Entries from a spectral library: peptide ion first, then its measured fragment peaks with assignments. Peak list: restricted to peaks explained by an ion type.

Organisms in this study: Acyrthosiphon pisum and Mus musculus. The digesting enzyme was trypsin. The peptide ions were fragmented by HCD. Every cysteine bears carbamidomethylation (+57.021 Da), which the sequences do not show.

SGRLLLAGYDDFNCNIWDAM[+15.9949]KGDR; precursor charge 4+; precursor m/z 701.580
120.0808 (54) (Imm-F)
133.0430 (22) (Imm-C(cam))
136.0757 (100) (Imm-Y)
145.0609 (8) (b2)
159.0917 (9) (y4+++)
175.1190 (45) (y1)
301.1620 (8) (b3)
347.1678 (13) (y3)
414.2142 (21) (int(NIW))
499.3355 (11) (a5)
527.3303 (25) (b5)
612.4194 (15) (a6)
629.3378 (15) (y6-CH4SO)
640.4141 (35) (b6)
683.4560 (13) (a7)
693.3340 (13) (y6)
711.4504 (27) (b7)
740.4777 (11) (a8)
744.3642 (17) (y7-CH4SO)
768.4728 (54) (b8)
808.3627 (17) (y7)
930.4437 (33) (y8-CH4SO)
994.4413 (28) (y8)
1043.5260 (9) (y9-CH4SO)
1046.5647 (9) (b10)
1161.5909 (18) (b11)
Match confidence: 0.99

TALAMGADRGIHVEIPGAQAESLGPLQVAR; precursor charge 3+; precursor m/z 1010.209
110.0712 (42) (Imm-H)
145.0971 (14) (a2)
155.0814 (9) (b2-H2O)
173.0920 (21) (b2)
175.1189 (10) (y1)
226.1186 (11) (int(PGA))
246.1561 (4) (y2)
286.1762 (18) (b3)
339.2027 (4) (b4-H2O)
354.1772 (14) (int(PGAQ))
357.2133 (11) (b4)
366.1772 (6) (int(HVE))
425.2145 (6) (int(PGAQA))
554.2565 (6) (int(PGAQAE))
597.8060 (57) (b12++)
647.3405 (18) (b13++)
683.4199 (15) (y6)
702.8562 (4) (b14-H2O++)
711.8615 (72) (b14++)
740.4412 (40) (y7)
747.4067 (15) (y15++)
768.4038 (12) (b15++)
768.9050 (14) (b15++ isotope)
853.5252 (14) (y8)
940.5577 (34) (y9)
944.4621 (5) (b10)
1029.5514 (16) (a11)
1057.5463 (41) (b11)
1069.6005 (28) (y10)
1140.6379 (32) (y11)
1194.6058 (11) (b12)
1251.6599 (6) (y12-NH3)
1268.6964 (15) (y12)
1271.1820 (6) (y25++)
1271.6823 (14) (y25++ isotope)
1293.6740 (4) (b13)
1336.7034 (4) (y26++)
1339.7336 (7) (y13)
1394.7220 (6) (a14)
1396.7542 (16) (y14)
1422.7159 (38) (b14)
1476.7856 (7) (y15-NH3)
1493.8070 (100) (y15)
1507.8057 (12) (a15)
1535.7994 (23) (b15)
1606.8905 (6) (y16)
1735.9329 (6) (y17)
Match confidence: 0.99